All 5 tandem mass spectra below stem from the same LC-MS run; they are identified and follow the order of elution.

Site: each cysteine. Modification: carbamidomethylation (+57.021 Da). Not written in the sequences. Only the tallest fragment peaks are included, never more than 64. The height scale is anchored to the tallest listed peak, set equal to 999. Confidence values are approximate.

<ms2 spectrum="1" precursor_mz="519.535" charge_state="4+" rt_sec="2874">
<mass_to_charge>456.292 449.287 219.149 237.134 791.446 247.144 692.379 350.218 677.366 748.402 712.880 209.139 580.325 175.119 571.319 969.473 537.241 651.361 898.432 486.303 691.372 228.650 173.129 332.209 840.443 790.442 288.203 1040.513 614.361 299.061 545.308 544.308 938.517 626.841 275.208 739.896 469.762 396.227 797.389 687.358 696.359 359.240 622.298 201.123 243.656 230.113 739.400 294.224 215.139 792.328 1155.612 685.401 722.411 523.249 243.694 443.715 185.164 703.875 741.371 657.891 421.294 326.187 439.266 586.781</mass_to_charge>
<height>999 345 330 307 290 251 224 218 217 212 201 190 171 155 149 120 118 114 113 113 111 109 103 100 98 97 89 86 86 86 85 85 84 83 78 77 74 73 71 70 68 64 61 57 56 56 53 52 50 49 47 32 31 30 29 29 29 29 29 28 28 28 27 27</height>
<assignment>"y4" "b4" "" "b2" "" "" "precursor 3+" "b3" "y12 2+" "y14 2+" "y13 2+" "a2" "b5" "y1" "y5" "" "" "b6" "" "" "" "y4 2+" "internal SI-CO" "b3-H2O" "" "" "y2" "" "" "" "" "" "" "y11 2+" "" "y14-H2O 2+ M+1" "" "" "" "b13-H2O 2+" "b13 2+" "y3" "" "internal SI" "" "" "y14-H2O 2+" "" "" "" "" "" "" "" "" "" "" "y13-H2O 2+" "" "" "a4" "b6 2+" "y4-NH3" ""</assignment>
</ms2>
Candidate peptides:
1. HVIVMAATNRPNSIDPALR | secure, 99%
Chemical formula: C89H151N29O26S
Calculated mass: 2074.1106 Da
Cleavages seen: 13 of 18
Protein: Transitional endoplasmic reticulum ATPase (VCP, P55072)
Species: Homo sapiens
Neutral mass: 2074.111 Da

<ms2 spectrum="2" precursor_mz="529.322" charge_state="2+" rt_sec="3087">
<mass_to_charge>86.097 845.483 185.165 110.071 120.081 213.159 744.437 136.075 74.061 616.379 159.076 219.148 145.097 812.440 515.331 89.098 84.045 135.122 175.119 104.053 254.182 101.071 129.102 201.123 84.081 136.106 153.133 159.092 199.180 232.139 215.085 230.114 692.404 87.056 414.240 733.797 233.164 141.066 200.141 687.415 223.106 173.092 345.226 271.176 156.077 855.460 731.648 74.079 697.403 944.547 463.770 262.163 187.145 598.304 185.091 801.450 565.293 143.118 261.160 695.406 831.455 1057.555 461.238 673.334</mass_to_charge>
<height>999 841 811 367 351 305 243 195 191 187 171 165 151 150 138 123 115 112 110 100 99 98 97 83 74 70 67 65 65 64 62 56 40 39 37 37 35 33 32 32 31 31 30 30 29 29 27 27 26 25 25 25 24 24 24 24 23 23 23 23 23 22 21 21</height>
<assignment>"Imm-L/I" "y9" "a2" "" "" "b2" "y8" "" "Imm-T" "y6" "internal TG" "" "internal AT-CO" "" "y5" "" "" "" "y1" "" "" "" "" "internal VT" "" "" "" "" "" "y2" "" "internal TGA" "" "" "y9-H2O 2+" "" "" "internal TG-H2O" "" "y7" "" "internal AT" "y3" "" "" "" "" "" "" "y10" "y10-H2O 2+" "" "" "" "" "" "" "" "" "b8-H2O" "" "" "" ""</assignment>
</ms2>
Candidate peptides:
1. LVTGATGLLGR | secure, 99%
Chemical formula: C46H84N14O14
Calculated mass: 1056.6291 Da
Cleavages seen: 9 of 10
Protein: Methionine adenosyltransferase 2 subunit beta (MAT2B, Q9NZL9)
Species: Homo sapiens
Neutral mass: 1056.629 Da

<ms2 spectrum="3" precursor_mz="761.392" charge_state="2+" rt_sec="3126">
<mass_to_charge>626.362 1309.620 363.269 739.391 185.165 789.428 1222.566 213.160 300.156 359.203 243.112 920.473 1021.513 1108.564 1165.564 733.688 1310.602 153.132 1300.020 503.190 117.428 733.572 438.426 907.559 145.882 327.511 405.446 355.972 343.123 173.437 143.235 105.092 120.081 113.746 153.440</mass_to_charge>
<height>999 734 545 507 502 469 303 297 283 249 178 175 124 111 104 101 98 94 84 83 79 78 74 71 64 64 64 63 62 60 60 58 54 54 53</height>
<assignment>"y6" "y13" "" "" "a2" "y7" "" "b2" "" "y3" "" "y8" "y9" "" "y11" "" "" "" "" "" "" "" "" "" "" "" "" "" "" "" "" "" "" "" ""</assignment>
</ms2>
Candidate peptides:
1. VLSGGSTMYPGLPSR | secure, 99%
Chemical formula: C66H108N18O21S
Calculated mass: 1520.7657 Da
Cleavages seen: 7 of 14
Protein: Actin-related protein 2 (ACTR2, P61160)
Species: Homo sapiens
Neutral mass: 1520.769 Da

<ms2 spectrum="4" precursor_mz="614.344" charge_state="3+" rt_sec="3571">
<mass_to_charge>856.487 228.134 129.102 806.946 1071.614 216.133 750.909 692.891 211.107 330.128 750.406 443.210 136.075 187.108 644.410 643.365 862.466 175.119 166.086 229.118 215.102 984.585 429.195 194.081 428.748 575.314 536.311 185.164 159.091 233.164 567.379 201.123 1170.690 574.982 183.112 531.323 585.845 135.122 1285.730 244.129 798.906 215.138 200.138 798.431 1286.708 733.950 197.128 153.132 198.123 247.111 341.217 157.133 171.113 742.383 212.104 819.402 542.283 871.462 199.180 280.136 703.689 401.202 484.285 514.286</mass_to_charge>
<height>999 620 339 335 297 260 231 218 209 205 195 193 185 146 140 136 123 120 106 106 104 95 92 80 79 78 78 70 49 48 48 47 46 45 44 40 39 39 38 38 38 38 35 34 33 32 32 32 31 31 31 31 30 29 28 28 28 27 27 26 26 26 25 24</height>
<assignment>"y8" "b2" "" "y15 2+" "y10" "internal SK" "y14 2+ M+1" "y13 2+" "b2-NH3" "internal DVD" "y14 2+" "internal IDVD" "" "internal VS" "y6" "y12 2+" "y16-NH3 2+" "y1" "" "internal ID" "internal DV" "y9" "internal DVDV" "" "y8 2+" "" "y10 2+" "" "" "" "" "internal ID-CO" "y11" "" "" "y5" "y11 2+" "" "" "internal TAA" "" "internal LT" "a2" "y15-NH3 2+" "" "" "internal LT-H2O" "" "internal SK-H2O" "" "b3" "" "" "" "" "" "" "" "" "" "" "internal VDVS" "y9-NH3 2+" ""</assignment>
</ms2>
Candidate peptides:
1. VQIDVDVSKPDLTAALR as its M+1 isotope | probable, 90%
Chemical formula: C80H138N22O27
Calculated mass: 1839.0102 Da
Cleavages seen: 11 of 16
Protein: Vimentin (VIM, P08670)
Species: Homo sapiens
Neutral mass: 1840.010 Da (M+1 peak)

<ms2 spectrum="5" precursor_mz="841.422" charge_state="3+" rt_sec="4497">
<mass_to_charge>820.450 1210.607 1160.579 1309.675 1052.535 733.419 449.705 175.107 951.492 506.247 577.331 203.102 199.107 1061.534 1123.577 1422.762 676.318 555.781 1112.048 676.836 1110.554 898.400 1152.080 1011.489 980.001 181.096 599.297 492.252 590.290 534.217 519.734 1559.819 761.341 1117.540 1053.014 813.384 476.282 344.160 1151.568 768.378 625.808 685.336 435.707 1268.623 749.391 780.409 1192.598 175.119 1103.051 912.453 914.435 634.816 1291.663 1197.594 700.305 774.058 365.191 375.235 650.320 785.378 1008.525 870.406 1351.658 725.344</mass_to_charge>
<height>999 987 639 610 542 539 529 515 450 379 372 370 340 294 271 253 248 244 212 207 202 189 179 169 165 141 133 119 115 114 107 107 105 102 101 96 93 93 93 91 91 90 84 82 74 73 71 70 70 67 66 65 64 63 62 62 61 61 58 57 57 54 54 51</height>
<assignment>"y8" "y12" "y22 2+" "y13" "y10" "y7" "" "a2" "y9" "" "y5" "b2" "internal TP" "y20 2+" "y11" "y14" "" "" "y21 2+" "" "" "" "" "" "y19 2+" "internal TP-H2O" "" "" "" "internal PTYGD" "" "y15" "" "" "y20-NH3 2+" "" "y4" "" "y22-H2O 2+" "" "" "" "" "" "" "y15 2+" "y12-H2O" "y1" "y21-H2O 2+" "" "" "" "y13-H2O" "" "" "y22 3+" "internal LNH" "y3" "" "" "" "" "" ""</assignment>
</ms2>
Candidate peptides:
1. TTPTYGDLNHLVSATMSGVTTSLR | secure, 99%
Chemical formula: C107H176N30O38S
Calculated mass: 2521.2483 Da
Cleavages seen: 17 of 23
Protein: Tubulin beta-6 chain (TUBB6, Q9BUF5)
Species: Homo sapiens
Neutral mass: 2521.244 Da

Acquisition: The sample was obtained from Homo sapiens. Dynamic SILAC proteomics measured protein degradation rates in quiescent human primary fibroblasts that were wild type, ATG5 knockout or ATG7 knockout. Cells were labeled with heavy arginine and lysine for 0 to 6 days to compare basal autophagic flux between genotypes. Experimental condition: strain: HCA2-hTert; material: primary fibroblasts; genotype: ATG7 knockout; treatment: heavy SILAC labeling (13C6 Arg, 13C6 Lys); time: 2 days of labeling; medium: SILAC MEM with 15% dialyzed FBS; setting: confluent quiescent culture. The data were collected using HCD fragmentation.